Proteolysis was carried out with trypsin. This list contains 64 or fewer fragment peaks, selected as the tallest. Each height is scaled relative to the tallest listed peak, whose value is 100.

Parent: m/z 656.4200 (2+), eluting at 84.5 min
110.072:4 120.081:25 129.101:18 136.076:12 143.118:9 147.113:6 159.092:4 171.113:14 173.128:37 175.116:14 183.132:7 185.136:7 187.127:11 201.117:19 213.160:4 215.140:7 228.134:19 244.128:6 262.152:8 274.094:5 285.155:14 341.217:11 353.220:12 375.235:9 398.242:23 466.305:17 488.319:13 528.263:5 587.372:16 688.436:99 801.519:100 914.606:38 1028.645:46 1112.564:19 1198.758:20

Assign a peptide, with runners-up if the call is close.
IGLNLITVLISR (99%)

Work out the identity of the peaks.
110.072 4 none
120.081 25 none
129.101 18 none
136.076 12 none
143.118 9 a2
147.113 6 none
159.092 4 none
171.113 14 b2
173.128 37 none
175.116 14 y1
183.132 7 none
185.136 7 none
187.127 11 none
201.117 19 none
213.160 4 internal-VL
215.140 7 internal-IT
228.134 19 internal-LN
244.128 6 none
262.152 8 y2
274.094 5 none
285.155 14 internal-GLN
341.217 11 internal-LNL
353.220 12 none
375.235 9 y3
398.242 23 b4
466.305 17 none
488.319 13 y4
528.263 5 none
587.372 16 none
688.436 99 y6
801.519 100 y7
914.606 38 y8
1028.645 46 y9
1112.564 19 none
1198.758 20 y11

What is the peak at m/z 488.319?
Peak m/z 488.319 -> y4: the last 4 residues (LISR), charge 1+.

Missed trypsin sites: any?
No, none.

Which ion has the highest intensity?
The identity of the m/z 801.519 peak is y7: the last 7 residues (ITVLISR), charge 1+.